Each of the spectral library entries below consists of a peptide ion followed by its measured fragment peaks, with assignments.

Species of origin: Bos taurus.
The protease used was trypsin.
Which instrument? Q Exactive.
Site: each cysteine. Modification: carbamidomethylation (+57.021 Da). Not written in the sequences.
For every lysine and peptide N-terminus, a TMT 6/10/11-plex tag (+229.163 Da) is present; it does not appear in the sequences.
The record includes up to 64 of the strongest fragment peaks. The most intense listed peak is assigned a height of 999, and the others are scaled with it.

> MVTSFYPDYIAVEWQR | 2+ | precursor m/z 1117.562
[110.071,85]
[112.087,54] = imm. R-NH3
[120.081,107] = imm. F
[136.076,300] = imm. Y
[138.055,256]
[158.093,59] = y(1)-NH3
[159.092,156] = imm. W
[168.065,99]
[173.149,68]
[175.119,346] = y(1)
[176.159,78]
[186.076,51]
[188.160,61]
[204.087,135]
[213.087,117] = int PD
[230.170,999] = whole tag
[248.180,127]
[269.125,54]
[286.151,108] = y(2)-NH3
[303.179,62] = y(2)
[333.216,265] = a(1)
[361.211,706] = b(1)
[376.150,156] = int YPD
[376.274,99]
[432.285,153] = a(2)
[455.203,66]
[460.279,444] = b(2)
[472.232,64] = y(3)-NH3
[473.327,117]
[489.257,244] = y(3)
[533.334,43] = a(3)
[560.276,64] = int PDYIA
[561.328,233] = b(3)
[584.310,115]
[618.294,81] = y(4)
[620.364,52] = a(4)
[628.885,45]
[630.341,88] = b(4)-H2O
[648.359,294] = b(4)
[659.338,43] = int PDYIAV
[717.369,70] = y(5)
[767.429,125] = a(5)
[777.419,100] = b(5)-H2O
[788.398,104] = y(6)
[795.427,323] = b(5)
[930.494,97] = a(6)
[957.503,46]
[958.491,420] = b(6)
[1064.552,487] = y(8)
[1108.565,46] = precursor-H2O²⁺
[1109.051,45] = precursor-NH3²⁺
[1170.567,191] = b(8)
[1276.630,377] = y(10)
[1333.627,57] = b(9)
[1439.698,156] = y(11)
[1586.781,65]
[1587.753,63]
[1673.799,149] = y(13)
[1774.843,182] = y(14)
[1873.918,68] = y(15)
[2076.992,93]
[2077.970,83]
[2079.016,75]
[2079.991,83]
ID confidence: firm, 99%